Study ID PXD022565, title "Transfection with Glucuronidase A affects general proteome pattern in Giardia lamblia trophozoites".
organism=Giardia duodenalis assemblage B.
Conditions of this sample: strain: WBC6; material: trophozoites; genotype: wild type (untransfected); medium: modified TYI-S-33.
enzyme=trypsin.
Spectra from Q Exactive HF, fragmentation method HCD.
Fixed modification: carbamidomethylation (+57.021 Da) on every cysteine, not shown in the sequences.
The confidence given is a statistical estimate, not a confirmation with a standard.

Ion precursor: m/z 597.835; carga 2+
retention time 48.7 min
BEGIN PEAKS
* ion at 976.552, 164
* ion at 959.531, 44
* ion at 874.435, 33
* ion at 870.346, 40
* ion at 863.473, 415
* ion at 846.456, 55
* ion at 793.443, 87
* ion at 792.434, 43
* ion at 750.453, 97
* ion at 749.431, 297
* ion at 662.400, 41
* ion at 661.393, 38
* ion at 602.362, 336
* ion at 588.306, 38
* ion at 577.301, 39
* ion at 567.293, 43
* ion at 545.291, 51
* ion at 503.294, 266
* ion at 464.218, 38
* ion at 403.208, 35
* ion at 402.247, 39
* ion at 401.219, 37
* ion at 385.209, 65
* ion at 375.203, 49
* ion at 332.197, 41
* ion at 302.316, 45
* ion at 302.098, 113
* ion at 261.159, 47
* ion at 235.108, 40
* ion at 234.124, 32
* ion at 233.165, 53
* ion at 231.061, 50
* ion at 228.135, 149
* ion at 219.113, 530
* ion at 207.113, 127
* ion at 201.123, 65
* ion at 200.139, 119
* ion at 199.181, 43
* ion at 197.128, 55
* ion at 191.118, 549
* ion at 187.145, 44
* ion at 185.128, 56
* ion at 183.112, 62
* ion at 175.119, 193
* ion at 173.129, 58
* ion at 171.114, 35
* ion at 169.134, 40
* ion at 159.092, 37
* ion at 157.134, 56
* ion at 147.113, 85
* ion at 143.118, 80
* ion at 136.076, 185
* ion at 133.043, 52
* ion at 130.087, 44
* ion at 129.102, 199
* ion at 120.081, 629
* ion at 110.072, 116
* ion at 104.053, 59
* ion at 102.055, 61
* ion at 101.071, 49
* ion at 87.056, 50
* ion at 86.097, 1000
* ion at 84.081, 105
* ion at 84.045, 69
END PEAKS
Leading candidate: AFLNFVTNLR, probability 99%
Explained intensity: 66%
Bonds covered: 7 of 9
Measured neutral mass: 1193.655 Da
Matched peaks:
86.097 → immonium L/I
120.081 → immonium F
191.118 → a2
219.113 → b2
863.473 → y7
602.362 → y5
749.431 → y6
503.294 → y4
175.119 → y1
976.552 → y8
228.135 → int LN
200.139 → int LN-CO
201.123 → int VT
183.112 → int VT-H2O
173.129 → int VT-CO
233.165 → int FL-CO
87.056 → immonium N
375.203 → int FLN
261.159 → int FL
959.531 → y8-NH3
332.197 → b3
402.247 → y3